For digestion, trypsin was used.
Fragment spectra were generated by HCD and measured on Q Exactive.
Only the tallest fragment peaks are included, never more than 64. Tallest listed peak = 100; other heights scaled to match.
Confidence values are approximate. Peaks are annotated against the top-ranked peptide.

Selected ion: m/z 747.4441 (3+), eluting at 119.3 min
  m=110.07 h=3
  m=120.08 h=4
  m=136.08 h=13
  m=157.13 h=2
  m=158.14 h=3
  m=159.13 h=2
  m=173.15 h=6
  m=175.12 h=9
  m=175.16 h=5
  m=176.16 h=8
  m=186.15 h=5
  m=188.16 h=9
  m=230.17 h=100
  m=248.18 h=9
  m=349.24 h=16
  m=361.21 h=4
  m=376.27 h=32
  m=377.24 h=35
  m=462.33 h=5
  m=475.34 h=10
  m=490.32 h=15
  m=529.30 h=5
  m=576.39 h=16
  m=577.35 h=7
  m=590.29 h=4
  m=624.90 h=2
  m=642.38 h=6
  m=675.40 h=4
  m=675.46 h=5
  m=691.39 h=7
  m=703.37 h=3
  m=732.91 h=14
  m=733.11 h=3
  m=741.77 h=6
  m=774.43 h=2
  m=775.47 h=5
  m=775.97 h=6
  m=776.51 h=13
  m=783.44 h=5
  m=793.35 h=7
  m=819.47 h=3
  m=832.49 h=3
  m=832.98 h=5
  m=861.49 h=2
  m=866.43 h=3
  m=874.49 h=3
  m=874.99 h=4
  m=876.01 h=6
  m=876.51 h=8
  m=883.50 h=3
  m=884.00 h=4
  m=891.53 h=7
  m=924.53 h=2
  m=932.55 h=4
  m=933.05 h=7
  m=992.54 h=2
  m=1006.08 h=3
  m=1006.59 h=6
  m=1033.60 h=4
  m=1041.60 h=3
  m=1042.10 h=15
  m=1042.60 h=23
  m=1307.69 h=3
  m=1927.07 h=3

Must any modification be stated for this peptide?
Yes, the peptide is modified: a TMT 6/10/11-plex tag on the N-terminus, a TMT 6/10/11-plex tag on K8 and a TMT 6/10/11-plex tag on K14.

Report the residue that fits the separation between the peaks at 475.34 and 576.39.
They sit 101.05 apart, and that matches threonine (T) (residue mass 101.05).

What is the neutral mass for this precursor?
2239.310 Da, obtained as 3 × (m/z − 1.00728).

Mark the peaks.
y1 at 376.27, y2 at 475.34, y3 at 576.39, y4 at 675.46, y5 at 776.51, y6 at 891.53, y7 2+ at 624.90, y10 2+ at 775.47, y11 2+ at 832.49, y12 2+ at 876.01, y13 2+ at 932.55, b1 at 377.24, b2 at 490.32, b3 at 577.35, b4 at 691.39, b7 at 992.54, b8 2+ at 675.40, b9 2+ at 732.91, b10 2+ at 783.44, b12 2+ at 883.50, b10-H2O 2+ at 774.43, a1 at 349.24, a2 at 462.33, precursor-NH3 3+ at 741.77, immonium F at 120.08, intact tag at 230.17, y10 2+ isotope at 775.97, y12 2+ isotope at 876.51, b12 2+ isotope at 884.00, y13 2+ isotope at 933.05

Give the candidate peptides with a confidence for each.
1. [TMT6plex]-FISNGPFK[TMT6plex]DTVTVK[TMT6plex]	very high

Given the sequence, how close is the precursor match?
The m/z should be 747.4468 in theory, so the error is -3.6 ppm.

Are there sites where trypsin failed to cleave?
1 in total, after K8.

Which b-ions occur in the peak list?
b1, b2, b3, b4, b7, b8, b9, b10 and b12.